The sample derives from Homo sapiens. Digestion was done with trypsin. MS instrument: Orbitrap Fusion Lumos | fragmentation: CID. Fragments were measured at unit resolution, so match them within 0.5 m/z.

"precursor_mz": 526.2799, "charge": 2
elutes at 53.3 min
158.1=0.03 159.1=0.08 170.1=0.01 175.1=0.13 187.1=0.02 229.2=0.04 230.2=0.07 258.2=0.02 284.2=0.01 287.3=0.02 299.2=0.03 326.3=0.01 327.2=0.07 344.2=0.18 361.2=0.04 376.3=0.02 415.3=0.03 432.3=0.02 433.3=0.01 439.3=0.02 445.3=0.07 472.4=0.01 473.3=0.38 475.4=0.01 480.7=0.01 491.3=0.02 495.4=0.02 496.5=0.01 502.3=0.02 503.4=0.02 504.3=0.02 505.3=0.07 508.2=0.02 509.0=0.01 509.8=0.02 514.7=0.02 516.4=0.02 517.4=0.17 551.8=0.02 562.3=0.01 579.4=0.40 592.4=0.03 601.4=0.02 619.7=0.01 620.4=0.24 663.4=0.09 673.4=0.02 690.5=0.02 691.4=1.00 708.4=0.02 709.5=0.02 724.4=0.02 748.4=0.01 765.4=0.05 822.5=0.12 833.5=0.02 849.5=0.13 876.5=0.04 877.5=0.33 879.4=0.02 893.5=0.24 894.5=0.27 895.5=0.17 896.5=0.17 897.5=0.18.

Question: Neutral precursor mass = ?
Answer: Mass (neutral) 1050.545 Da, computed as (m/z − 1.00728) × 2.

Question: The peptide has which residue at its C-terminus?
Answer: R, that is, arginine.

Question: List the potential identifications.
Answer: [TMT6plex]-GGEFAWR
Confidence in the match: very strong
Competing matches: none found

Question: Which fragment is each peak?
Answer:
691.4  b5
579.4  y4
473.3  b3
877.5  b6
620.4  b4
344.2  b2
517.4  p-18^2+
175.1  y1
849.5  a6
663.4  a5
159.1  Imm-W
327.2  b2-17
445.3  a3
765.4  y6
361.2  y2
415.3  y3-17
592.4  a4
158.1  y1-17
432.3  y3
708.4  y5
287.3  b1